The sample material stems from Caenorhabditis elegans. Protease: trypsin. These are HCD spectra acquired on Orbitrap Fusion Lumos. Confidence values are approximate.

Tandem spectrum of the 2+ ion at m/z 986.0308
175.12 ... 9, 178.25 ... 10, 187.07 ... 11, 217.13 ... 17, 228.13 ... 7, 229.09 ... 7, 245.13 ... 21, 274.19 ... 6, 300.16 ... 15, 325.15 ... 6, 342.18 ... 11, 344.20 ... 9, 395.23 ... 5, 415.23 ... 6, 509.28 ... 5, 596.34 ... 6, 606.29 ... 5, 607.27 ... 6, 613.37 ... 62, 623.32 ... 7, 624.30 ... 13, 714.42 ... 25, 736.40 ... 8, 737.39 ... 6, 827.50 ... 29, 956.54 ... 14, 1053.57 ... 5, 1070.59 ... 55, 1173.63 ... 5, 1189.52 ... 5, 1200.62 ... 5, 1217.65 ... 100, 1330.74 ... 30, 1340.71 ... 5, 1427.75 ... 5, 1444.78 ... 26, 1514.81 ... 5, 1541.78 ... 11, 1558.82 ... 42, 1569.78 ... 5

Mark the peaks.
175.12 -> y1, 274.19 -> y2, 613.37 -> y5, 714.42 -> y6, 827.50 -> y7, 956.54 -> y8, 1070.59 -> y9, 1217.65 -> y10, 1330.74 -> y11, 1444.78 -> y12, 1558.82 -> y13, 187.07 -> b2, 300.16 -> b3, 596.34 -> y5-NH3, 1053.57 -> y9-NH3, 1200.62 -> y10-NH3, 1427.75 -> y12-NH3, 395.23 -> b4-H2O, 509.28 -> b5-H2O, 623.32 -> b6-H2O, 624.30 -> b6-NH3, 736.40 -> b7-H2O, 737.39 -> b7-NH3, 228.13 -> int(IN), 229.09 -> int(NN), 342.18 -> int(INN)

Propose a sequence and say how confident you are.
EGIINNLFNELTPEIVR
ID confidence: 99%

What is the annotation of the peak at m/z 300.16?
m/z 300.16 is identified as b3, representing the first 3 residues (EGI), charge 1+.

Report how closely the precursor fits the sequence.
Error in ppm: -0.1 (calculated m/z 986.0309).